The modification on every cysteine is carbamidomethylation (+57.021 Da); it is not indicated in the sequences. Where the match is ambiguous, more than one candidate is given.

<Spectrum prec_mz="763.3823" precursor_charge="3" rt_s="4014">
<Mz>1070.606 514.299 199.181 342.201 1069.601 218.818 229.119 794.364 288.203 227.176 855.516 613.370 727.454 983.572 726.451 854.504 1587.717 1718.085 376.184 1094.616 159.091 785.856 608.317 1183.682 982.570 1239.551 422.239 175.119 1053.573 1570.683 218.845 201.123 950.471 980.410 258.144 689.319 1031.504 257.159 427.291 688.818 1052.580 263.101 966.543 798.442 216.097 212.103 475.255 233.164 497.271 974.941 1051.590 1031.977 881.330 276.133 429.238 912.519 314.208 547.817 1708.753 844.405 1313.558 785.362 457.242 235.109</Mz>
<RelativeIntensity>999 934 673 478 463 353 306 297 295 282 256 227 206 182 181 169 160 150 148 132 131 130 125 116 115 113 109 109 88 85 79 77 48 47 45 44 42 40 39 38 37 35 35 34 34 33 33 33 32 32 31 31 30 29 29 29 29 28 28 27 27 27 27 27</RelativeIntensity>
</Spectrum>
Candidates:
- IILDFVPNHSSDENVWFQK | 0.90
PTMs: none | Molecular formula: C106H154N26O31 | Theoretical neutral mass: 2287.1273 Da | Error: -1.0 ppm | Intensity explained: 33% | Bonds covered: 8 of 18 | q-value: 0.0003
Annotation: y3 (422.24), y4 (608.32), y7 (950.47), y10 (1239.55), y11^2 (688.82), y13 (1587.72), y13^2 (794.36), y16^2 (974.94), b2 (227.18), b8 (912.52), y2-H2O (257.16), y2-NH3 (258.14), y13-NH3 (1570.68), y13-H2O^2 (785.36), y13-NH3^2 (785.86), a2 (199.18), internal-ILD (342.20), internal-LDF (376.18), internal-LDFV (475.26), W immonium (159.09), y11^2 isotope (689.32)

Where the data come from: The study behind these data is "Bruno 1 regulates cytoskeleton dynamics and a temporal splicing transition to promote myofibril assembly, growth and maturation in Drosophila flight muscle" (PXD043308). Taxonomy: Drosophila melanogaster. Proteins were digested with trypsin. Spectra from Q Exactive HF, fragmentation method HCD.